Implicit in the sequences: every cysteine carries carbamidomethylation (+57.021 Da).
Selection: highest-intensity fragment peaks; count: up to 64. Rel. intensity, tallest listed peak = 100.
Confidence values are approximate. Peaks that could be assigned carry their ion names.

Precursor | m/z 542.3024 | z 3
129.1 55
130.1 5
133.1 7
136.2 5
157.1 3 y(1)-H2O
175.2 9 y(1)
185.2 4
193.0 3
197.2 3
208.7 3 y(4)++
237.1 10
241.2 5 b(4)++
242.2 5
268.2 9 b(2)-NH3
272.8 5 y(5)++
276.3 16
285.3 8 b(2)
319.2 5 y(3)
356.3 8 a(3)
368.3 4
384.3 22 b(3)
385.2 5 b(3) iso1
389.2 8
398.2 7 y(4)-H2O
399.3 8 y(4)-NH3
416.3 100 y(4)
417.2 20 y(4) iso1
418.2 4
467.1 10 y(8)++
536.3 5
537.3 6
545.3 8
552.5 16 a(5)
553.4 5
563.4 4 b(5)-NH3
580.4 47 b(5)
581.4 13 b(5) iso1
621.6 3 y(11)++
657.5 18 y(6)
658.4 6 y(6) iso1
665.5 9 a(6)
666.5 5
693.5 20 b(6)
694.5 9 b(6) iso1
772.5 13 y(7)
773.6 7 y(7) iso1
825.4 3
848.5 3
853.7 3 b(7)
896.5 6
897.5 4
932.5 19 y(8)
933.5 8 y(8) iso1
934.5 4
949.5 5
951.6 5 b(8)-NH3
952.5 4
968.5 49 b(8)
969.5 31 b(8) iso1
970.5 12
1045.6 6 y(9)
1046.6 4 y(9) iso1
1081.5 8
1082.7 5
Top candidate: QRVPVICDLKPSGR
Assignment confidence: 98%
Other possibilities: none
Modifications: only the fixed ones; Chemical formula: C69H121N23O20S; Calculated mass: 1623.8879 Da; Precursor mass error: -1.6 ppm; Bond coverage: 11 of 13; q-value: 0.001; Protein: Dihydroxy-acid dehydratase (ilvD, A0A2P7EG32); Location: 298-311

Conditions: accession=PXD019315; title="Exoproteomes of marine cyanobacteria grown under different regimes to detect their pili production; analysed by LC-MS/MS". The sample under study is from Synechococcus sp. Recorded for this sample: strain: WH7803; genotype: wild type; medium: ASW medium. Enzyme: trypsin. Precursors were fragmented using HCD; instrument: Orbitrap Fusion. Fragment masses are of low resolution, good to about 0.5 m/z.